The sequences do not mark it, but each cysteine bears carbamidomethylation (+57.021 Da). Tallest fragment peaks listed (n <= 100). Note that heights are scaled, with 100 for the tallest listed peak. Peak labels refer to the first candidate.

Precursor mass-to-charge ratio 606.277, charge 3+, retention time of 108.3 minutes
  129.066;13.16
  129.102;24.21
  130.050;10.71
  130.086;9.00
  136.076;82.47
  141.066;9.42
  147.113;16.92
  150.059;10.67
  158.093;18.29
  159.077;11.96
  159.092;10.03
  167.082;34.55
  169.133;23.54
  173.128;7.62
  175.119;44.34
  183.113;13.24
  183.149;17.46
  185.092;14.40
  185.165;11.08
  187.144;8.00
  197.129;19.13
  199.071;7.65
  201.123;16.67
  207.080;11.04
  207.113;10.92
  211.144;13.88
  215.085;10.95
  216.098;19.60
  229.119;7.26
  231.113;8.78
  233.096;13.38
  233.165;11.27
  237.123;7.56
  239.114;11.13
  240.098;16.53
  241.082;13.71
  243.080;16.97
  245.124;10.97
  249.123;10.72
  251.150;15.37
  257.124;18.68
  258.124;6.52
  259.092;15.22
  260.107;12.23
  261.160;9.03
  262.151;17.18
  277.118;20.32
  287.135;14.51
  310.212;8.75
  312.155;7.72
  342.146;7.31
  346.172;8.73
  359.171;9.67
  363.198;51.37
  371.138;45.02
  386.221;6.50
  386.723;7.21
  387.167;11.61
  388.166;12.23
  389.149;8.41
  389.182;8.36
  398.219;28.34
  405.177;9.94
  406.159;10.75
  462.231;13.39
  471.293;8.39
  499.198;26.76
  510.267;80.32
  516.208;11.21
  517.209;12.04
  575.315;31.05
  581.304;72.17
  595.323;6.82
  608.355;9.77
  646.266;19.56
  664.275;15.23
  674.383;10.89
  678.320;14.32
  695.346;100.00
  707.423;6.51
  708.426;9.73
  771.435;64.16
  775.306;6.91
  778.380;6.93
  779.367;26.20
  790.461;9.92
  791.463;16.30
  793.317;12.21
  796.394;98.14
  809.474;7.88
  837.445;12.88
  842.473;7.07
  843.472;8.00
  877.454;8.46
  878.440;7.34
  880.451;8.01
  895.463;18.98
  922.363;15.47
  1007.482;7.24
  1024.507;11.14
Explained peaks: {"175.119": "y1", "262.151": "y2", "363.198": "y3", "510.267": "y4", "581.304": "y5", "695.346": "y6", "796.394": "y7", "895.463": "y8", "1024.507": "y9", "389.149": "b3", "517.209": "b4", "664.275": "b5", "793.317": "b6", "922.363": "b7", "158.093": "y1-NH3", "245.124": "y2-NH3", "346.172": "y3-NH3", "678.320": "y6-NH3", "778.380": "y7-H2O", "779.367": "y7-NH3", "877.454": "y8-H2O", "878.440": "y8-NH3", "1007.482": "y9-NH3", "243.080": "b2-H2O", "371.138": "b3-H2O", "499.198": "b4-H2O", "646.266": "b5-H2O", "775.306": "b6-H2O", "233.096": "a2", "173.128": "internal-VT-CO", "183.113": "internal-VT-H2O", "201.123": "internal-VT", "216.098": "internal-TN", "229.119": "internal-EV", "231.113": "internal-FT-H2O", "241.082": "internal-EE-H2O", "249.123": "internal-FT", "257.124": "internal-QQ", "259.092": "internal-EE", "260.107": "internal-MQ", "277.118": "internal-FE", "287.135": "internal-TNA", "387.167": "internal-QFE-H2O", "388.166": "internal-MQQ", "405.177": "internal-QFE", "406.159": "internal-FEE"}
Ranked matches:
1. EMQQFEEVTNAFTSR, 99%
Monoisotopic mass: 1815.8098 Da | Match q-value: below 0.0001 | Source protein: NADH dehydrogenase [ubiquinone] 1 beta subcomplex subunit 10 (ndufb10, A0A8C4ETK5) | Protein's organism: Dicentrarchus labrax | Measured neutral mass: 1815.809 Da

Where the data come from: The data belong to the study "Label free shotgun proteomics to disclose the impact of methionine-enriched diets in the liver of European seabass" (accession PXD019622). The sample was sourced from Dicentrarchus labrax. Sample conditions: material: liver; time: 85 days of feeding. The protease here was trypsin. Run on Q Exactive.